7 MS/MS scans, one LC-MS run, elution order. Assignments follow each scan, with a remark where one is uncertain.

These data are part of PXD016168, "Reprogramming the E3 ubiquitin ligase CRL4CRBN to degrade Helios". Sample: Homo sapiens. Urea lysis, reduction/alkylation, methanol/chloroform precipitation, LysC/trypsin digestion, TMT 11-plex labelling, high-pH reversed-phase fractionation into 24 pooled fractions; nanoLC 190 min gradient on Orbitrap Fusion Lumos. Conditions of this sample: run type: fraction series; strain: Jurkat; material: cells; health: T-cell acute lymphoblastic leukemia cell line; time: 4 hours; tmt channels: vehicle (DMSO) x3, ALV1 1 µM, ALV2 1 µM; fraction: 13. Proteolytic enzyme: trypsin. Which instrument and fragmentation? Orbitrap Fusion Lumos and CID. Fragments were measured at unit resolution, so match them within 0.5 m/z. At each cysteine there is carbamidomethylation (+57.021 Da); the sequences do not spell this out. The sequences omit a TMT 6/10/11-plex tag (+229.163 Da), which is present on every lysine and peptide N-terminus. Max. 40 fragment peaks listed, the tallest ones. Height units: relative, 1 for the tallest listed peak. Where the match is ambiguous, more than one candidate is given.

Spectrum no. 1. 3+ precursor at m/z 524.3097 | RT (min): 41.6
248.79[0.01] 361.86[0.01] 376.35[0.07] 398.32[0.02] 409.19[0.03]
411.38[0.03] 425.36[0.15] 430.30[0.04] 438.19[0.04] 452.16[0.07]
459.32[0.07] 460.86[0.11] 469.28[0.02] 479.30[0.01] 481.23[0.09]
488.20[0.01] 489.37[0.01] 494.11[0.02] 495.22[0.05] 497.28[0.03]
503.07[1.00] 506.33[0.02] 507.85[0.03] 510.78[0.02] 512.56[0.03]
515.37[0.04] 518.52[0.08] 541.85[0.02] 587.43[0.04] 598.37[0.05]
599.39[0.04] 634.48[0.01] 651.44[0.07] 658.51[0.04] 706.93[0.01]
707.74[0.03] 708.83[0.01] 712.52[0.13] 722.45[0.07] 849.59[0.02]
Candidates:
1) NALALHAQM(ox)K	0.99
Species: Homo sapiens
Measured neutral mass: 1569.907 Da
What each peak is:
  376.35 y(1)
  425.36 b(6)(2+)
  430.30 y(5)(2+)
  460.86 b(7)(2+)
  506.33 y(2)-NH3
  518.52 precursor-H2O(3+)
  598.37 b(9)(2+)
  651.44 y(3)
  712.52 b(5)
  722.45 y(4)
  849.59 b(6)

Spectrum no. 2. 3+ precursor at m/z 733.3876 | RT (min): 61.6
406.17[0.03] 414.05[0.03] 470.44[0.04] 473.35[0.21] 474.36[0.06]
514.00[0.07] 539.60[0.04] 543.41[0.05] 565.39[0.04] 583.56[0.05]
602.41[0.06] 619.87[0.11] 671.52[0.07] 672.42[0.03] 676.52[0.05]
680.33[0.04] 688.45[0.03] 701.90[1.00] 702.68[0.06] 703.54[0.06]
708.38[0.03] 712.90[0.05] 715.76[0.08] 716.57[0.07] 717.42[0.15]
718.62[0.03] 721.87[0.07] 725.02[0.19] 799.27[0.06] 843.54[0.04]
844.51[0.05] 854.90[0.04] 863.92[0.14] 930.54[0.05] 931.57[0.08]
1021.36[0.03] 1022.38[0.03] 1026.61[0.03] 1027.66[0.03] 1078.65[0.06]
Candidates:
1) GPMNQCLVATGTHEPK	0.60
2) none of these	0.40
Measured neutral mass: 2197.141 Da
What each peak is:
  473.35 y(2)
  474.36 y(2) isotope
  565.39 b(8)(2+)
  602.41 y(3)

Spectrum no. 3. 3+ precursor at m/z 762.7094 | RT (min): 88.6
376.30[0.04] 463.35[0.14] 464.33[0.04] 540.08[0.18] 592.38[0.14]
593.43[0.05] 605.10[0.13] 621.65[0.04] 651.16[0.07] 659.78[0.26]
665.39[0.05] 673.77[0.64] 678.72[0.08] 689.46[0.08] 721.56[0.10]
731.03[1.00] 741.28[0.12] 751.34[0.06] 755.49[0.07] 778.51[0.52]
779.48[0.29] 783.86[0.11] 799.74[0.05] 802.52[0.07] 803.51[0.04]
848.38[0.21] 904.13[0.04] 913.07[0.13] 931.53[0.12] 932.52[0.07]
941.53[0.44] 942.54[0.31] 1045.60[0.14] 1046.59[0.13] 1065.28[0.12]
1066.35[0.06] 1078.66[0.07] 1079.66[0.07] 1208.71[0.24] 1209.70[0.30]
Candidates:
1) GICELENYHYGEESK	0.99
Species: Homo sapiens
Measured neutral mass: 2285.106 Da
What each peak is:
  376.30 y(1)
  463.35 y(2)
  464.33 y(2) isotope
  540.08 y(7)(2+)
  592.38 y(3)
  593.43 y(3) isotope
  605.10 b(8)(2+)
  621.65 y(8)(2+)
  673.77 b(9)(2+)
  678.72 y(9)(2+)
  689.46 b(4)
  721.56 y(4)
  778.51 y(5)
  779.48 y(5) isotope
  783.86 b(11)(2+)
  799.74 y(11)(2+)
  802.52 b(5)
  803.51 b(5) isotope
  848.38 b(12)(2+)
  931.53 b(6)
  932.52 b(6) isotope
  941.53 y(6)
  942.54 y(6) isotope
  1045.60 b(7)
  1078.66 y(7)
  1208.71 b(8)

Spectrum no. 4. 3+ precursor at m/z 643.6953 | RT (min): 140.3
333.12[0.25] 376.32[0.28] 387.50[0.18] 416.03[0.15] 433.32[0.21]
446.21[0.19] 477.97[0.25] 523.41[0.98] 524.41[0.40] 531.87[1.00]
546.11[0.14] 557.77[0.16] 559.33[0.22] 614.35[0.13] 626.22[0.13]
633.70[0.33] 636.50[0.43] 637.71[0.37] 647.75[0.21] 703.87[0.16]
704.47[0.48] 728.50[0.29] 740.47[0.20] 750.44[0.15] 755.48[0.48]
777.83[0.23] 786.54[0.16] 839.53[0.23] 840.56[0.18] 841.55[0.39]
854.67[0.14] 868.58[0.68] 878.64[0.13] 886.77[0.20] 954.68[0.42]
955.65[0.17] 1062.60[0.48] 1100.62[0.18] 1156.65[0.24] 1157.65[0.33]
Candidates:
1) EGPGGLVMEGHLFK	0.99
Species: Homo sapiens
Measured neutral mass: 1928.064 Da
What each peak is:
  376.32 y(1)
  387.50 y(4)(2+)
  416.03 y(5)(2+)
  523.41 y(2)
  524.41 y(2) isotope
  546.11 y(7)(2+)
  636.50 y(3)
  647.75 b(11)(2+)
  703.87 b(12)(2+)
  740.47 b(6)
  755.48 y(4)-H2O
  839.53 b(7)
  1156.65 b(10)

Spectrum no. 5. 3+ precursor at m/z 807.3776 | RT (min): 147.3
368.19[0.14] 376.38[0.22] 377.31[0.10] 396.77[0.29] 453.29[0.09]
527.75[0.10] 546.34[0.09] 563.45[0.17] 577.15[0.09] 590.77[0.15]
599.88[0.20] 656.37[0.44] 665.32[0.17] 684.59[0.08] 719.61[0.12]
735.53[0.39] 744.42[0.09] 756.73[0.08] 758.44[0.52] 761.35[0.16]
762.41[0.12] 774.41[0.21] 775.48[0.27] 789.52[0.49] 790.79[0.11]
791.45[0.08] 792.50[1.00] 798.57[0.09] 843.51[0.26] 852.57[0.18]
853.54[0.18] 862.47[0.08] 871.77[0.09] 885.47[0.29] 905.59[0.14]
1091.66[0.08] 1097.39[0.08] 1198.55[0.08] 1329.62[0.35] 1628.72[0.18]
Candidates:
1) YTCACPDTMWLGPDM(ox)K	0.99
Species: Homo sapiens
Measured neutral mass: 2419.111 Da
What each peak is:
  368.19 y(4)(2+)
  376.38 y(1)
  396.77 y(5)(2+)
  453.29 y(6)(2+)
  546.34 y(7)(2+)
  590.77 b(8)-H2O(2+)
  599.88 b(8)(2+)
  656.37 b(9)-H2O(2+)
  665.32 b(9)(2+)
  735.53 y(4)
  758.44 b(10)(2+)
  774.41 y(5)-H2O
  775.48 y(5)-NH3
  792.50 y(5)
  843.51 b(12)(2+)
  885.47 b(5)
  905.59 y(6)
  1091.66 y(7)
  1198.55 b(8)
  1329.62 b(9)
  1628.72 b(11)

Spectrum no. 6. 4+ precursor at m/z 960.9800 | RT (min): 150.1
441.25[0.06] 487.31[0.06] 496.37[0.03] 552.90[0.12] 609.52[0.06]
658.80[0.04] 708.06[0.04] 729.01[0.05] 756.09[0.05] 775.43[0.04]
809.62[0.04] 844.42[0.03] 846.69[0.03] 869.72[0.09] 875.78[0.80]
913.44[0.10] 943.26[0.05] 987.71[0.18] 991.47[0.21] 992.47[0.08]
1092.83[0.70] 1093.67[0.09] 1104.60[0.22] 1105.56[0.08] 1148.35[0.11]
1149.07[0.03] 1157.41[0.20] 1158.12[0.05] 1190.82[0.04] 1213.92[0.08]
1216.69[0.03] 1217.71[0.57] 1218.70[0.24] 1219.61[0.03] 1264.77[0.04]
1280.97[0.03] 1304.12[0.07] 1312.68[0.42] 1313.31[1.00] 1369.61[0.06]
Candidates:
1) ETGEESEIIPTLEPLPPHEVPGHQSVFM(ox)NEPR	0.90
Species: Homo sapiens
Measured neutral mass: 3839.891 Da
What each peak is:
  552.90 b(8)(2+)
  708.06 y(12)(2+)
  729.01 y(19)(3+)
  775.43 b(5)
  844.42 b(6)-H2O
  875.78 y(23)(3+)
  913.44 y(24)(3+)
  987.71 y(17)(2+)
  991.47 b(7)
  992.47 b(7) isotope
  1092.83 y(19)(2+)
  1104.60 b(8)
  1148.35 y(20)-H2O(2+)
  1157.41 y(20)(2+)
  1213.92 y(21)(2+)
  1217.71 b(9)
  1218.70 b(9) isotope
  1312.68 y(23)(2+)
  1369.61 y(24)(2+)

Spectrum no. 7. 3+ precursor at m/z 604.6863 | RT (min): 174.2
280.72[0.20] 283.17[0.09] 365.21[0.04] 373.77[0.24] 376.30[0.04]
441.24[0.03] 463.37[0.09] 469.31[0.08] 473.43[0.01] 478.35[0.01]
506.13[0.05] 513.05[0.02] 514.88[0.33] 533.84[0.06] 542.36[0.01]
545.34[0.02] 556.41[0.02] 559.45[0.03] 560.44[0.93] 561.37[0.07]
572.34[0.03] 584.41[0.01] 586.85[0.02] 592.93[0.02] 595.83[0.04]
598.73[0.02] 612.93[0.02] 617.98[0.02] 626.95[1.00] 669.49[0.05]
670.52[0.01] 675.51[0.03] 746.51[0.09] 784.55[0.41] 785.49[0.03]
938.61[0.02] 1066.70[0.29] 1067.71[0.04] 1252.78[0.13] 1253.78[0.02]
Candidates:
1) INVLDPGQWPSK	0.99
Species: Homo sapiens
Measured neutral mass: 1811.037 Da
What each peak is:
  280.72 y(3)(2+)
  373.77 y(4)(2+)
  376.30 y(1)
  441.24 b(6)(2+)
  463.37 y(2)
  514.88 y(7)(2+)
  533.84 b(8)(2+)
  556.41 b(3)
  560.44 y(3)
  561.37 y(3) isotope
  572.34 y(8)(2+)
  617.98 b(9)-H2O(2+)
  626.95 b(9)(2+)
  669.49 b(4)
  670.52 b(4) isotope
  675.51 b(10)(2+)
  746.51 y(4)
  784.55 b(5)
  785.49 b(5) isotope
  938.61 b(7)
  1066.70 b(8)
  1067.71 b(8) isotope
  1252.78 b(9)
  1253.78 b(9) isotope